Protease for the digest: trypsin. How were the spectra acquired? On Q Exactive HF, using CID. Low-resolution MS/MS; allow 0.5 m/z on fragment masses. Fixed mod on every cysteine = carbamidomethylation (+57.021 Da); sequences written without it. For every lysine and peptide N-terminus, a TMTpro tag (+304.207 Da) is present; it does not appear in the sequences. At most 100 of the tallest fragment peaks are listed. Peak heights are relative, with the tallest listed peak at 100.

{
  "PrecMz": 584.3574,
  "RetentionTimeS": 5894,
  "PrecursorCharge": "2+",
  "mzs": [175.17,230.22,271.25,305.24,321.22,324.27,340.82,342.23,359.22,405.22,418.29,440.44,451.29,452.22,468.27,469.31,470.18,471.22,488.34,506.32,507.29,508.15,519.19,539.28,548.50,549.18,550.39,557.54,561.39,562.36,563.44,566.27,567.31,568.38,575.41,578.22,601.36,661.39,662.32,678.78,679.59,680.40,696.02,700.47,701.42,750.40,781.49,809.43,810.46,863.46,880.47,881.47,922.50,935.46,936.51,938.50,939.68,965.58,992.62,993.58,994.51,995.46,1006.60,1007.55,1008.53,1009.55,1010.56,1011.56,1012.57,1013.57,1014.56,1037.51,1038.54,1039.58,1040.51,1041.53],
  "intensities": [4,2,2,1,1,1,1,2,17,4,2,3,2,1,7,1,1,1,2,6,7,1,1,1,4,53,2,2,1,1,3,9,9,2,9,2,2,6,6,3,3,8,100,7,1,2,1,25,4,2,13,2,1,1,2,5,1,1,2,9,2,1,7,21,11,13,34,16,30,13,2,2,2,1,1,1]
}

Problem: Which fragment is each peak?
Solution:
- 175.17: y1 +R
- 359.22: y3 +AL
- 601.36: y5 +LE
- 700.47: y6 +V
- 468.27: b1 +Y
- 567.31: b2 +V
- 680.40: b3 +L
- 809.43: b4 +E
- 880.47: b5 +A
- 993.58: b6 +L
- 549.18: b2-18
- 662.32: b3-18
- 863.46: b5-17
- 575.41: p-18^2
- 469.31: b1 iso1
- 568.38: b2 iso1
- 701.42: y6 iso1
- 810.46: b4 iso1
- 881.47: b5 iso1
- 994.51: b6 iso1

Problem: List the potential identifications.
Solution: YVLEALR
Confidence in the match: secure
Alternatives: n/a